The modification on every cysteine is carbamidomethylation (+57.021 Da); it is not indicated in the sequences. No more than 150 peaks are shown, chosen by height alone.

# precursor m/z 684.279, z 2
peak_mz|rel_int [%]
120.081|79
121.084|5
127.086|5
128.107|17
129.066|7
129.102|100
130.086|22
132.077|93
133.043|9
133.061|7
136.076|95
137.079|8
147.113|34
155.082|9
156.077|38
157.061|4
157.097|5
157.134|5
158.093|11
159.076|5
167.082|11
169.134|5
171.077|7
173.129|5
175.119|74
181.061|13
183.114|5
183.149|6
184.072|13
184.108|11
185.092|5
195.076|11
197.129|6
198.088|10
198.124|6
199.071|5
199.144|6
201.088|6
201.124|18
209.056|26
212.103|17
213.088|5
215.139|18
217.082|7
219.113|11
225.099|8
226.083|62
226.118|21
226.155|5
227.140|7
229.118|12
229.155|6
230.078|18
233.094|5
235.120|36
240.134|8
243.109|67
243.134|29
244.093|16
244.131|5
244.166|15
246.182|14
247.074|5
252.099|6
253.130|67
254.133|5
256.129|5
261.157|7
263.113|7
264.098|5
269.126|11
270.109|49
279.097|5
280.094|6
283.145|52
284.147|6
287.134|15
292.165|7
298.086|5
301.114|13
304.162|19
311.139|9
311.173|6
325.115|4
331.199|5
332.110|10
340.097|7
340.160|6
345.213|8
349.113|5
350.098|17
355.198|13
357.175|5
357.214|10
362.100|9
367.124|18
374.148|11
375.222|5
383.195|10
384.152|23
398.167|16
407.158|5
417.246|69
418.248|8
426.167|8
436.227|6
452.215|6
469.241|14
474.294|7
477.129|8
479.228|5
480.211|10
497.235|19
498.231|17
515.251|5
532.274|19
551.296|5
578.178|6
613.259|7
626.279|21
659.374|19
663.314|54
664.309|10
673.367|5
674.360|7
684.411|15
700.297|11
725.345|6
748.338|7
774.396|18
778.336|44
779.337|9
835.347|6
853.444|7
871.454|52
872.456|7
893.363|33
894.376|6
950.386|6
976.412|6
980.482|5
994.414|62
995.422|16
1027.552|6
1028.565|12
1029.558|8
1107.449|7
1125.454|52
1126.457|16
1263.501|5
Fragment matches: y1-NH3 158.09, y1 175.12, b2-H2O 225.10, b2-NH3 226.08, b2 243.11, y2-NH3 287.13, y2 304.16, int TDD 332.11, int DDM 362.10, b3 374.15, y3 417.25, y3 M+1 418.25, int DDMD 477.13, y4-NH3 515.25, y4 532.27, y5 663.31, y6 778.34, y6 M+1 779.34, y7 893.36, y8-H2O 976.41, y8 994.41, y8 M+1 995.42, y9-H2O 1107.45, y9 1125.45, y9 M+1 1126.46
Candidates:
1. NQMTDDMDIER (90%)
Modified residues: none | Formula: C52H86N16O23S2 | Monoisotopic mass: 1366.5493 Da | Bonds covered: 9 of 10 | Protein: Elongation factor 4 (lepA, P60794) | Protein positions: 41-51

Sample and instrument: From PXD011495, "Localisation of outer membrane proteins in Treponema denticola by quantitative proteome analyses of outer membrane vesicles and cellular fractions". Derived from Treponema denticola ATCC 35405. Conditions of this sample: strain: ATCC 35405. Proteins were proteolysed with trypsin. Acquisition details: instrument Q Exactive, fragmentation HCD.